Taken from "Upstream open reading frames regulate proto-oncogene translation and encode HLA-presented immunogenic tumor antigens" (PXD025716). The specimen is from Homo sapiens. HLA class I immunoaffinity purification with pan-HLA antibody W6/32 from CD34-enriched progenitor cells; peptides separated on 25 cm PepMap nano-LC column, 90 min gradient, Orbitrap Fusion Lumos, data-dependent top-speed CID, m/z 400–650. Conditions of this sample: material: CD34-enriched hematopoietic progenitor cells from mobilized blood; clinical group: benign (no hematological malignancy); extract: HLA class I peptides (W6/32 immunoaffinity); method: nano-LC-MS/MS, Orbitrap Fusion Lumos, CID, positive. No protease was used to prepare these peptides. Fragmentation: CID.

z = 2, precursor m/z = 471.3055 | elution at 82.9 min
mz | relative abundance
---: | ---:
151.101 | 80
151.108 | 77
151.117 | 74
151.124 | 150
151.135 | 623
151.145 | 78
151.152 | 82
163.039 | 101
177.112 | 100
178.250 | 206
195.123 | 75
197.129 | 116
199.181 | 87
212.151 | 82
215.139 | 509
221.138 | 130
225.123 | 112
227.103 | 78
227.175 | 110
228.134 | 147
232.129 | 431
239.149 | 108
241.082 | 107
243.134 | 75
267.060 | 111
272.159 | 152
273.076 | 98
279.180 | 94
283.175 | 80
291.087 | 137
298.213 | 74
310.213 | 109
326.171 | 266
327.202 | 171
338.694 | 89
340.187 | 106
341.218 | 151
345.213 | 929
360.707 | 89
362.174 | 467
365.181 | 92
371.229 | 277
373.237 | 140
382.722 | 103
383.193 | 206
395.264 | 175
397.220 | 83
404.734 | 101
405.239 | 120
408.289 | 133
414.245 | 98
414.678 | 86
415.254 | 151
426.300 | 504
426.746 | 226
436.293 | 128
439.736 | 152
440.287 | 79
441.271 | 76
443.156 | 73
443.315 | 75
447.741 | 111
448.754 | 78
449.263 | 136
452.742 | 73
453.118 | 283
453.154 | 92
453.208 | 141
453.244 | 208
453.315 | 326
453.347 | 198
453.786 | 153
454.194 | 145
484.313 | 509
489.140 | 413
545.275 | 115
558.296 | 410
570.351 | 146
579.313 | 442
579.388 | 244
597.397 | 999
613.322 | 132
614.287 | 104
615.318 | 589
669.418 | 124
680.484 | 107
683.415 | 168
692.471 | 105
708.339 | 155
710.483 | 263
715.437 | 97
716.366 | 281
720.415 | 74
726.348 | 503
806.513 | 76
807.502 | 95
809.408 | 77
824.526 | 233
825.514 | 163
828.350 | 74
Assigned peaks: {"232.13": "y2 +NV", "345.21": "y3 +L", "715.44": "y7", "227.18": "b2 +IL", "298.21": "b3 +A", "484.31": "b5 +SV", "597.40": "b6 +I", "710.48": "b7 +L", "824.53": "b8 +N", "327.20": "y3-H2O", "440.29": "y4-H2O", "441.27": "y4-NH3", "579.39": "b6-H2O", "692.47": "b7-H2O", "806.51": "b8-H2O", "807.50": "b8-NH3", "199.18": "a2", "272.16": "internal LAS", "341.22": "internal ILN", "371.23": "internal LASV"}
Candidate: ILASVILNV
How sure: more likely than not
Also possible: KIIELLNV - less likely; LTGVLILVN - less likely
The fragments do not clearly separate these candidates.
Observed mass: 940.596 Da